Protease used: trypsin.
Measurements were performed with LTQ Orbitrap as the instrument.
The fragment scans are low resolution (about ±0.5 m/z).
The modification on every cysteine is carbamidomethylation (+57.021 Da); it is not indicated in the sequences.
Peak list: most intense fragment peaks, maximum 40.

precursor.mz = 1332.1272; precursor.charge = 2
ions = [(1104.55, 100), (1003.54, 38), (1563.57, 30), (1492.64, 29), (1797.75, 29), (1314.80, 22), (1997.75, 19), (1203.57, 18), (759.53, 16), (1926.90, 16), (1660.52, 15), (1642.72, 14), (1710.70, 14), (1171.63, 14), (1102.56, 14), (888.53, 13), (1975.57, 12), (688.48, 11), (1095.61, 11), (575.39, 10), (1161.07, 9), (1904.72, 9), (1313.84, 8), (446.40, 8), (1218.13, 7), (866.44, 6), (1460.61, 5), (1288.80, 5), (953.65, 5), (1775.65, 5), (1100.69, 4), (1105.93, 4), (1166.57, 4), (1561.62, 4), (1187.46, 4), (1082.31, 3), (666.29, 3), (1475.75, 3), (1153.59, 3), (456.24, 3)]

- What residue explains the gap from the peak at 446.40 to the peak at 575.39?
  That is a gap of 128.99, so it matches glutamate (E) (residue mass 129.04).

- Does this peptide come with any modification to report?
  No, nothing to report.

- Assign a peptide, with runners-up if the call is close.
  DINIPIAESFACETVDEALEAAER
Estimated confidence: 99%

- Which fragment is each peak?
  y4+ at 446.40, b4+ at 456.24, y5+ at 575.39, b6+ at 666.29, y6+ at 688.48, y7+ at 759.53, b8+ at 866.44, y8+ at 888.53, b9+ at 953.65, y9+ at 1003.54, b10-H2O+ at 1082.31, y20-H2O++ at 1095.61, b10+ at 1100.69, y10+ at 1102.56, y20++ at 1104.55, b11-H2O+ at 1153.59, y21++ at 1161.07, b11+ at 1171.63, y11+ at 1203.57, y22++ at 1218.13, b12-NH3+ or y12-H2O+ at 1314.80, b13+ at 1460.61, y13-NH3+ at 1475.75, y13+ at 1492.64, b14+ at 1561.62, y14+ at 1563.57, b15-H2O+ at 1642.72, b15+ at 1660.52, y15+ at 1710.70, b16+ at 1775.65, y16+ at 1797.75, b17+ at 1904.72, y17+ at 1926.90, y18+ at 1997.75

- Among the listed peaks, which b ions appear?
  b4, b6, b8, b9, b10, b11, b13, b14, b15, b16 and b17.

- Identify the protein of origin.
  Carbamoyl phosphate synthase arginine-specific large chain (CPA2, P03965), residues 159 to 182.